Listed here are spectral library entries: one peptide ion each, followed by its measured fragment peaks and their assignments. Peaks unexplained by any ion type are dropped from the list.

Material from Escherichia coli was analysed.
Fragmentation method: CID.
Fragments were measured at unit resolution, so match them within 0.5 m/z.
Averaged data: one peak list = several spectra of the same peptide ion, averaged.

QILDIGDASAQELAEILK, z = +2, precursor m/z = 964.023
[
    1344.70;100% <y13>
    1345.70;94% <y13 isotope>
    1101.60;71% <y10>
    1172.50;45% <y11>
    1287.50;33% <y12>
    943.30;29% <y8>
    1457.80;27% <y14>
    1102.50;26% <y10 isotope>
    809.30;25% <b8-NH3>
    1173.60;24% <y11 isotope>
    1288.40;20% <y12 isotope>
    913.30;19% <b9>
    566.20;19% <b5-NH3>
    453.20;19% <b4-NH3>
    826.20;19% <b8>
    738.20;18% <b7-NH3>
    1337.60;13% <b13-NH3>
    755.20;13% <b7>
    815.50;13% <y7>
    797.40;13% <y7-H2O>
    573.30;13% <y5>
    1425.70;12% <b14>
    565.30;12% <b5-H2O>
    843.50;12% <y16++>
    1112.60;11% <b11>
    1781.90;11% <y17-NH3>
    686.30;10% <y6>
]
P(correct): 99%

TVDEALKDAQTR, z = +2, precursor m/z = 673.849
[
    590.20;100% <y5>
    475.20;96% <y4>
    573.90;91% <y10++>
    718.30;79% <y6>
    831.40;54% <y7>
    516.30;46% <y9++ or b5>
    872.30;37% <b8>
    902.40;33% <y8>
    507.40;31% <y9-H2O++>
    719.30;26% <y6 isotope>
    591.30;25% <y5 isotope>
    1146.50;24% <y10>
    664.80;24% <p-H2O++>
    832.40;22% <y7 isotope>
    498.00;19% <b5-H2O>
    476.30;19% <y4 isotope>
    316.00;18% <b3>
    611.20;15% <b6-H2O>
    903.50;15% <y8 isotope>
    1147.50;14% <y10 isotope>
    873.40;13% <b8 isotope>
    451.90;9% <y8++>
    854.30;9% <b8-H2O>
    1031.50;8% <y9>
    623.20;8% <y11++>
    629.10;7% <b6>
    612.30;5% <b6-H2O isotope>
    572.20;5% <y5-H2O>
    1129.40;4% <y10-NH3>
    1032.50;4% <y9 isotope>
]
P(correct): 99%